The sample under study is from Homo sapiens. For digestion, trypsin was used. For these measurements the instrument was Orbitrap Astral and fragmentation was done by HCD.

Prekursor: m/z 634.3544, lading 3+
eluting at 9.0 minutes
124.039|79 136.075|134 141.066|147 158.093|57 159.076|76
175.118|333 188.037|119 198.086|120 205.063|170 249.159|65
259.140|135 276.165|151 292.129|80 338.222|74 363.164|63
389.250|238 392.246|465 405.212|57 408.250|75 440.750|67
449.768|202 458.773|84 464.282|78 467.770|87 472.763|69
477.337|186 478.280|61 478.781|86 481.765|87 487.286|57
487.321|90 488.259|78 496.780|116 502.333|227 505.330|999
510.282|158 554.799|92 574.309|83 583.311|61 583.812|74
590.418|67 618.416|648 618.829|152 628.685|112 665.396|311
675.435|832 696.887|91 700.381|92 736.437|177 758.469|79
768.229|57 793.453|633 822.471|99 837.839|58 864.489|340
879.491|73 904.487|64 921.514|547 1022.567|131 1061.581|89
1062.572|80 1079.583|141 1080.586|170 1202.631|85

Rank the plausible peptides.
(tmtpro)-SIIGM(ox)GTGAGAYILTR
Match probability: 99%

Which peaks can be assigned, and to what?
[(136.075, "Y immonium"), (141.066, "GT-H2O internal"), (158.093, "y1-NH3"), (159.076, "GT internal"), (175.118, "y1"), (205.063, "GM(ox) internal"), (259.140, "y2-NH3"), (276.165, "y2"), (292.129, "GAY internal"), (363.164, "AGAY internal"), (389.250, "y3"), (392.246, "b1"), (405.212, "GAYI internal"), (477.337, "a2"), (487.321, "b2-H2O"), (502.333, "y4"), (505.330, "b2"), (590.418, "a3"), (618.416, "b3"), (665.396, "y5"), (675.435, "b4"), (736.437, "y6"), (758.469, "b5-CH4SO"), (793.453, "y7"), (822.471, "b5"), (864.489, "y8"), (879.491, "b6"), (904.487, "y9-NH3"), (921.514, "y9"), (1022.567, "y10"), (1061.581, "y11-H2O"), (1079.583, "y11"), (1080.586, "y11 isotope")]

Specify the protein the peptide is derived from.
Protein NDRG1 (NDRG1, Q92597), residues 133 to 148.